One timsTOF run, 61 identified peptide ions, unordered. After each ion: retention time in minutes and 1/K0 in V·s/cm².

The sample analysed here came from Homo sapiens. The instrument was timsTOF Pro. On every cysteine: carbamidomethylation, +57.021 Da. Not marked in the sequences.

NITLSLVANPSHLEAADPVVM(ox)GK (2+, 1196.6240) RT 72.7 min; 1/K0 = 1.347
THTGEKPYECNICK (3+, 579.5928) RT 18.9 min; 1/K0 = 0.848
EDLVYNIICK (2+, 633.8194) RT 65.0 min; 1/K0 = 0.943
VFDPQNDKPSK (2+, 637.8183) RT 21.6 min; 1/K0 = 0.911
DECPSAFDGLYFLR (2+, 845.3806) RT 89.5 min; 1/K0 = 1.045
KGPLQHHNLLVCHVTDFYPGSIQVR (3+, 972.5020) RT 57.1 min; 1/K0 = 1.056
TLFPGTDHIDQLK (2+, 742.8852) RT 55.0 min; 1/K0 = 1.064
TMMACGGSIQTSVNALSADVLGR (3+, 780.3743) RT 85.0 min; 1/K0 = 1.027
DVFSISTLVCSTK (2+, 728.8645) RT 80.8 min; 1/K0 = 1.045
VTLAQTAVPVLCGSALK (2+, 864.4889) RT 72.1 min; 1/K0 = 1.129
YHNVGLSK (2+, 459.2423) RT 14.2 min; 1/K0 = 0.804
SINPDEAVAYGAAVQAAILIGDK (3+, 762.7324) RT 98.2 min; 1/K0 = 1.047
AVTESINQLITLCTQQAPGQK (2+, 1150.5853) RT 74.1 min; 1/K0 = 1.251
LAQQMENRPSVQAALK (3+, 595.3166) RT 37.5 min; 1/K0 = 0.848
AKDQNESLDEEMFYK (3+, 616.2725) RT 46.5 min; 1/K0 = 0.837
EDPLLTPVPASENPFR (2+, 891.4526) RT 75.6 min; 1/K0 = 1.121
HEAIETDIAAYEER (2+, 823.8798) RT 46.2 min; 1/K0 = 1.044
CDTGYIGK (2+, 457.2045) RT 20.5 min; 1/K0 = 0.824
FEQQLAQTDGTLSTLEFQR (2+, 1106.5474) RT 69.3 min; 1/K0 = 1.242
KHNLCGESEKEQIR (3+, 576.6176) RT 13.6 min; 1/K0 = 0.867
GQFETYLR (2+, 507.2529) RT 43.2 min; 1/K0 = 0.869
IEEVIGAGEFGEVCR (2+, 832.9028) RT 61.5 min; 1/K0 = 1.066
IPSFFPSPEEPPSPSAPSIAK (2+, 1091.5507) RT 76.8 min; 1/K0 = 1.254
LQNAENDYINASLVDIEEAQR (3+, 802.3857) RT 76.2 min; 1/K0 = 1.048
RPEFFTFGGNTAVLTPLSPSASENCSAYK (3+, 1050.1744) RT 80.2 min; 1/K0 = 1.054
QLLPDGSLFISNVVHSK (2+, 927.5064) RT 78.0 min; 1/K0 = 1.252
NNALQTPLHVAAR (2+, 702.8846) RT 38.6 min; 1/K0 = 1.040
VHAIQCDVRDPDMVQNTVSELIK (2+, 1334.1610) RT 69.1 min; 1/K0 = 1.355
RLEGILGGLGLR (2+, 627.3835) RT 66.2 min; 1/K0 = 0.972
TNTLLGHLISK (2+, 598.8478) RT 49.6 min; 1/K0 = 0.952
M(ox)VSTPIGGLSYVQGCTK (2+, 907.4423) RT 57.8 min; 1/K0 = 1.116
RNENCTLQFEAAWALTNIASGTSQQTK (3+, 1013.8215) RT 83.9 min; 1/K0 = 1.085
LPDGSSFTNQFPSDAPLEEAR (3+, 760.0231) RT 70.7 min; 1/K0 = 0.931
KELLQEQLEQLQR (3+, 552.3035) RT 53.1 min; 1/K0 = 0.817
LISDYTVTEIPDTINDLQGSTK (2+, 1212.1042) RT 82.5 min; 1/K0 = 1.262
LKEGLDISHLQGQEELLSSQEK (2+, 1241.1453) RT 58.1 min; 1/K0 = 1.331
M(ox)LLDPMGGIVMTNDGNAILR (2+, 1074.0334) RT 88.5 min; 1/K0 = 1.216
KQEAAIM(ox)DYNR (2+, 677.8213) RT 19.9 min; 1/K0 = 0.933
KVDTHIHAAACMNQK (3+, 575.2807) RT 20.1 min; 1/K0 = 0.837
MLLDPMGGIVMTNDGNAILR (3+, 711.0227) RT 94.0 min; 1/K0 = 0.970
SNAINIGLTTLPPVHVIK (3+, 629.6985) RT 75.1 min; 1/K0 = 0.855
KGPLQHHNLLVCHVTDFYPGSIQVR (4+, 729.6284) RT 57.2 min; 1/K0 = 0.982
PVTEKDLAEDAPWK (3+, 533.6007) RT 49.8 min; 1/K0 = 0.834
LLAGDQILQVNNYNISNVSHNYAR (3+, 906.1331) RT 71.2 min; 1/K0 = 1.047
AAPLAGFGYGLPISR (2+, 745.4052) RT 77.3 min; 1/K0 = 1.032
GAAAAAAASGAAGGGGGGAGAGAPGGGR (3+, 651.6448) RT 26.6 min; 1/K0 = 0.970
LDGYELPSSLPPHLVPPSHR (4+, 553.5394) RT 63.9 min; 1/K0 = 0.860
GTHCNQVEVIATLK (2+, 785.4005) RT 40.9 min; 1/K0 = 1.084
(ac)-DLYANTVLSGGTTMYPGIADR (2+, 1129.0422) RT 87.1 min; 1/K0 = 1.245
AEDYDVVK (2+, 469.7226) RT 28.3 min; 1/K0 = 0.844
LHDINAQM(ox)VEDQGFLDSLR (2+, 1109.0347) RT 66.5 min; 1/K0 = 1.239
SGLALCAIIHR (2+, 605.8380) RT 55.6 min; 1/K0 = 0.944
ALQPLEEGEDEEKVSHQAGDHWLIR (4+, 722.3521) RT 55.9 min; 1/K0 = 0.977
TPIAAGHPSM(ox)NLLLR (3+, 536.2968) RT 45.0 min; 1/K0 = 0.878
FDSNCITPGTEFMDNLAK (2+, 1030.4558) RT 75.5 min; 1/K0 = 1.176
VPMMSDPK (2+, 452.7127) RT 29.5 min; 1/K0 = 0.807
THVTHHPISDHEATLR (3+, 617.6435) RT 16.6 min; 1/K0 = 0.877
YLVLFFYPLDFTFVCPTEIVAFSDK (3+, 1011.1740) RT 114.5 min; 1/K0 = 1.058
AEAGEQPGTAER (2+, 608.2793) RT 14.1 min; 1/K0 = 0.887
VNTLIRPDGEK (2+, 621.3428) RT 27.2 min; 1/K0 = 0.931
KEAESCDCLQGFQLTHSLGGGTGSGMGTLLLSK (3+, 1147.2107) RT 74.2 min; 1/K0 = 1.121